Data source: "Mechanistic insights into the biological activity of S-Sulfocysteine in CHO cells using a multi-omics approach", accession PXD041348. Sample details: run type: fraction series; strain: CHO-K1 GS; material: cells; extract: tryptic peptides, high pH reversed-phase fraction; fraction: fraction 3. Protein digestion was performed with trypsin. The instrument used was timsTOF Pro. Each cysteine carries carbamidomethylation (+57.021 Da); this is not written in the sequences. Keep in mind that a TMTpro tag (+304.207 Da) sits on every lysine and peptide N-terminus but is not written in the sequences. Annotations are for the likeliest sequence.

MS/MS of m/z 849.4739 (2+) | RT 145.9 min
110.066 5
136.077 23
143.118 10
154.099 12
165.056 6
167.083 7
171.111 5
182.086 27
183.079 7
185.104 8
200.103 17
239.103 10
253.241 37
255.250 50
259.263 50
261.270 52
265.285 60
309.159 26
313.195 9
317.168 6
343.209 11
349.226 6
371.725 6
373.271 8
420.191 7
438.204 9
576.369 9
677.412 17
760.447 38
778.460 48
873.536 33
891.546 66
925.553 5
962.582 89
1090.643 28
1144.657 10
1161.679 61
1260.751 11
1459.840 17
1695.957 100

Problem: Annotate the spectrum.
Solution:
y2 +GY: 239.10
y4 +QA: 438.20
b3 +TGL: 576.37
b4 +T: 677.41
b5 +T: 778.46
b6 +L: 891.55
b7 +A: 962.58
b8 +Q: 1090.64
b9 +A: 1161.68
b10 +V: 1260.75
b12 +QA: 1459.84
b5-H2O: 760.45
b6-H2O: 873.54
b9-NH3: 1144.66
internal GL-CO: 143.12
internal GL: 171.11
internal AQ: 200.10
imm. Y: 136.08

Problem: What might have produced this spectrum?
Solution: {"TGLTTLAQAVQAGY": "99%"}

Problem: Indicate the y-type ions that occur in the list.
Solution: y2 and y4.

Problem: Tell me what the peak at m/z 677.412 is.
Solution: m/z 677.412 is assigned as b4, that is, the first 4 residues (TGLT), charge 1+.

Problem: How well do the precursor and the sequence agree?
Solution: The error is +0.7 ppm relative to the theoretical m/z of 849.4733.